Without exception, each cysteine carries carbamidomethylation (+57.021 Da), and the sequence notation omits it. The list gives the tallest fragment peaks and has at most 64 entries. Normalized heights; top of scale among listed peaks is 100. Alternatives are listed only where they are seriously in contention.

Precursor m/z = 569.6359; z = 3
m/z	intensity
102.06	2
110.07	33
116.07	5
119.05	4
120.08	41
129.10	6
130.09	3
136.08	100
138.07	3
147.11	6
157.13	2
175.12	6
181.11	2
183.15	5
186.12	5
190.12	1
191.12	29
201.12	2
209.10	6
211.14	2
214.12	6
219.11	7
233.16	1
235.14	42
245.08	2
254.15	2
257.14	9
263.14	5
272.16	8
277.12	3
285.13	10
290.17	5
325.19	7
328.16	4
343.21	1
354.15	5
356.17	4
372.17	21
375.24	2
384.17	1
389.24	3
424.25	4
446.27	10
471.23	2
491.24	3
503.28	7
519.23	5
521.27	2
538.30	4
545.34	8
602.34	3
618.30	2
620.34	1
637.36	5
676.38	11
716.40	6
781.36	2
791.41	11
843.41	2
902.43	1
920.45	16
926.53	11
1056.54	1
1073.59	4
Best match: YVYAHFPINVNVE[+14.0157]K 0.75
Ion assignments: 147.11 [y1 +K]; 290.17 [y2 +E[+14.0157]]; 389.24 [y3 +V]; 503.28 [y4 +N]; 602.34 [y5 +V]; 716.40 [y6 +N]; 926.53 [y8 +PI]; 1073.59 [y9 +F]; 263.14 [b2 +YV]; 781.36 [b6]; 129.10 [y1-18]; 130.09 [y1-17]; 272.16 [y2-18]; 235.14 [a2]; 181.11 [int. AH-28]; 183.15 [int. PI-28]; 186.12 [int. NV-28]; 209.10 [int. AH]; 211.14 [int. PI]; 214.12 [int. NV]; 257.14 [int. HF-28]; 285.13 [int. HF]; 325.19 [int. PIN]; 356.17 [int. AHF]; 372.17 [int. YAH]; 424.25 [int. PINV]; 471.23 [int. VYAH]; 519.23 [int. YAHF]; 538.30 [int. PINVN]; 637.36 [int. PINVNV]; 110.07 [Imm-H]; 120.08 [Imm-F]; 136.08 [Imm-Y]

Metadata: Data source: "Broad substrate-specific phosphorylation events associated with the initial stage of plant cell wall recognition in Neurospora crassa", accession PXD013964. Taxonomy: Neurospora crassa. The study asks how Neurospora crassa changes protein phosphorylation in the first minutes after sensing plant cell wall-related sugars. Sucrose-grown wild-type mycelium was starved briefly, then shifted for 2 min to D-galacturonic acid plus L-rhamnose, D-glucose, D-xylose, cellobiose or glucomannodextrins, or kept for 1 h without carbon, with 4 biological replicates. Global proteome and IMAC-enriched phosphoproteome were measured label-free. Sample details: strain: FGSC 2489; genotype: wild type; medium: Vogel's salts, pre-grown on 2% sucrose; treatment: D-galacturonic acid + L-rhamnose; dose: 1 mM each; time: 2 minute. Protease: trypsin. MS used: Q Exactive.